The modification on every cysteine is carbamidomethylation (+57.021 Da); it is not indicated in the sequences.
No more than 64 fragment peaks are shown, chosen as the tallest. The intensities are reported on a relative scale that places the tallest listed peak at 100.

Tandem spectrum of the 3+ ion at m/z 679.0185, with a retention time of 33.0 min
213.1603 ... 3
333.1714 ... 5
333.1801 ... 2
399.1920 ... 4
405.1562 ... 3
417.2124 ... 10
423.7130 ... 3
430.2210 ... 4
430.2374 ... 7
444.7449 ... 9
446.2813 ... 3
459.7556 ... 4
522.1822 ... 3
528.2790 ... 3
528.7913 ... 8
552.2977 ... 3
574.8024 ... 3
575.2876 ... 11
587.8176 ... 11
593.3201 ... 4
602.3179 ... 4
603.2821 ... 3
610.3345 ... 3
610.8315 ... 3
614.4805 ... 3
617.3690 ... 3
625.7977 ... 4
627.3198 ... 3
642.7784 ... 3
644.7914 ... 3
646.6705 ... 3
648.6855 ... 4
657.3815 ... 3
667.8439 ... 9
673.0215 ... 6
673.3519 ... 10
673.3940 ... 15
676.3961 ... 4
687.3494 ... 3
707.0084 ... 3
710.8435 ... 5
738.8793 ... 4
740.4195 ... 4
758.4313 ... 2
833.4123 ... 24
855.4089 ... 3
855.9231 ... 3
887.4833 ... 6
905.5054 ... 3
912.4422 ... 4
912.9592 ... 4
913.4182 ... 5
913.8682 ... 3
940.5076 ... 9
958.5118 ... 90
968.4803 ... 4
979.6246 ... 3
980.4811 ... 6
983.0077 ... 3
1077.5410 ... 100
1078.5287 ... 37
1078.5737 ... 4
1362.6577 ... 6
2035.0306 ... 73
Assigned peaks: 333.18: y3+, 673.39: y7+, 833.41: y8+, 417.21: y8++, 980.48: y9+, 1077.54: y10+, 574.80: y11++, 855.41: y16++, 968.48: y18++, 213.16: b2+, 657.38: b6+, 758.43: b7+, 887.48: b8+, 958.51: b9+, 528.28: b10++, 1362.66: b12+, 740.42: b7-H2O+, 940.51: b9-H2O+, 673.02: p-H2O+++, 673.35: p-NH3+++, 405.16: internal PFC
Putative peptide: VLLHHGTEAPFCGGLLGEK
Chance of being right: 99%
Modifications: only the fixed ones
Elemental formula: C91H143N25O26S
Calculated mass: 2034.0357 Da
Bonds covered: 11 of 18
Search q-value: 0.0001
Protein match: Peptide methionine sulfoxide reductase MsrB (msrB, B8GY23)
Position in protein: 36-54
Measured neutral mass: 2034.034 Da
Order not fixed by the main ion series: H4-G6, G13-L16, G17-K19

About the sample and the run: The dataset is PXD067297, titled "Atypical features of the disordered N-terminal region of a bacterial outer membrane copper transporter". The sample was obtained from Caulobacter vibrioides NA1000. Experimental condition: strain: NA1000; medium: PYE. The proteins were cleaved with trypsin. What were the spectra measured on? timsTOF Pro.